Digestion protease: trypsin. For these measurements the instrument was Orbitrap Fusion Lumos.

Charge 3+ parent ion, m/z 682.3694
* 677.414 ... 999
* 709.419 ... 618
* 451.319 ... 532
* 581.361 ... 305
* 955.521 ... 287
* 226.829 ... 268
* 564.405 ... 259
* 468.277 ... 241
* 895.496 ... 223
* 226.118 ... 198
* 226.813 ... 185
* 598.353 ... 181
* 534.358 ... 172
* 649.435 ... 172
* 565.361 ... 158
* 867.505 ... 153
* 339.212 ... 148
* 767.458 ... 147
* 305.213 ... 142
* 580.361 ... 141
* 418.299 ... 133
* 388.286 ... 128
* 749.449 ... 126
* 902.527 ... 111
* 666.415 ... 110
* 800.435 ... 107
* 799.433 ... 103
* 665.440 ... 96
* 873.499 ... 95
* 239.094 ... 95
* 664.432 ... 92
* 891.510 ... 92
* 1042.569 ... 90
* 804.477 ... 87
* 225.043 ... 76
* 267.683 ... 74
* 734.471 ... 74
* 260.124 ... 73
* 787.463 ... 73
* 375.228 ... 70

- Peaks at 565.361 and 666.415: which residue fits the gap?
  The spacing of 101.054 matches threonine (T), whose residue mass is 101.048.

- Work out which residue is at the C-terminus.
  Lysine (K).

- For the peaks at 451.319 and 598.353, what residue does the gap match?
  With a residue mass of 147.035, methionine (M) with oxidation matches the gap of 147.034.

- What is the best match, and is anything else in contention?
  (tmtpro)-FLTTMGYESLM(ox)K(tmtpro) (confidence 99%)

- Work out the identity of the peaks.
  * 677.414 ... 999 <unknown>
* 709.419 ... 618 <unknown>
* 451.319 ... 532 <y1>
* 581.361 ... 305 <unknown>
* 955.521 ... 287 <b6>
* 226.829 ... 268 <unknown>
* 564.405 ... 259 <unknown>
* 468.277 ... 241 <unknown>
* 895.496 ... 223 <unknown>
* 226.118 ... 198 <unknown>
* 226.813 ... 185 <unknown>
* 598.353 ... 181 <y2>
* 534.358 ... 172 <y2-CH4SO>
* 649.435 ... 172 <unknown>
* 565.361 ... 158 <b2>
* 867.505 ... 153 <unknown>
* 339.212 ... 148 <unknown>
* 767.458 ... 147 <b4>
* 305.213 ... 142 <tag ion>
* 580.361 ... 141 <unknown>
* 418.299 ... 133 <unknown>
* 388.286 ... 128 <unknown>
* 749.449 ... 126 <b4-H2O>
* 902.527 ... 111 <unknown>
* 666.415 ... 110 <b3>
* 800.435 ... 107 <unknown>
* 799.433 ... 103 <unknown>
* 665.440 ... 96 <unknown>
* 873.499 ... 95 <unknown>
* 239.094 ... 95 <unknown>
* 664.432 ... 92 <unknown>
* 891.510 ... 92 <unknown>
* 1042.569 ... 90 <unknown>
* 804.477 ... 87 <unknown>
* 225.043 ... 76 <unknown>
* 267.683 ... 74 <unknown>
* 734.471 ... 74 <y4-CH4SO>
* 260.124 ... 73 <unknown>
* 787.463 ... 73 <unknown>
* 375.228 ... 70 <unknown>
Likely interfering peptide: (tmtpro)-YIQWFTPQPEK(tmtpro), charge 3, m/z 682.38; its peaks: 580.361 y2, 581.361 b2, 677.414 y3, 709.419 b3, 895.496 b4, 902.527 y5, 1042.569 b5